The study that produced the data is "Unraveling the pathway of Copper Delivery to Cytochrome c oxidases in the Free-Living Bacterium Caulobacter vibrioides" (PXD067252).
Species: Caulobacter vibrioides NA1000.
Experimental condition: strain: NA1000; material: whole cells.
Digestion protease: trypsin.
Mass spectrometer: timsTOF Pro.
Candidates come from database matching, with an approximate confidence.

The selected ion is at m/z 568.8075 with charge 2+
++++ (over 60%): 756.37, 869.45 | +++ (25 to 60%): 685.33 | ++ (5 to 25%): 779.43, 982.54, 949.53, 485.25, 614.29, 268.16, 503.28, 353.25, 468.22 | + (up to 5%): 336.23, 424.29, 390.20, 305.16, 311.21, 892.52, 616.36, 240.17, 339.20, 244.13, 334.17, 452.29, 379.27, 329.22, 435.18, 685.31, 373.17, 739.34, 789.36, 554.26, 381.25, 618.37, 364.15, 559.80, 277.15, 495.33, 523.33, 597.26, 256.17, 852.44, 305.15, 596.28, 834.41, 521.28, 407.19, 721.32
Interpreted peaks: 240.17 = a3, 256.17 = internal-IAA, 268.16 = b3, 305.16 = y2-NH3, 353.25 = a4, 364.15 = internal-AEY, 381.25 = b4, 424.29 = a5, 435.18 = internal-AAEY, 452.29 = b5, 468.22 = y3-NH3, 485.25 = y3, 495.33 = a6, 523.33 = b6, 559.80 = precursor-H2O^2, 596.28 = y4-H2O, 597.26 = y4-NH3, 614.29 = y4, 685.33 = y5, 739.34 = y6-NH3, 756.37 = y6, 869.45 = y7, 982.54 = y8
Rank 1: GPIIAAEYFR
Est. probability: 99%
Alternative assignments: none
PTMs: none; Molecular formula: C54H81N13O14; Theoretical neutral mass: 1135.6026 Da; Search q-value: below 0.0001; Protein match: 3-methylmercaptopropionyl-CoA ligase (CCNA_00970, A0A0H3C895)
Probable co-eluting peptide: SVGLYILNEK, charge 2, m/z 568.32; its peaks: 390.20 = y3, 503.28 = y4, 616.36 = y5, 779.43 = y6, 892.52 = y7, 949.53 = y8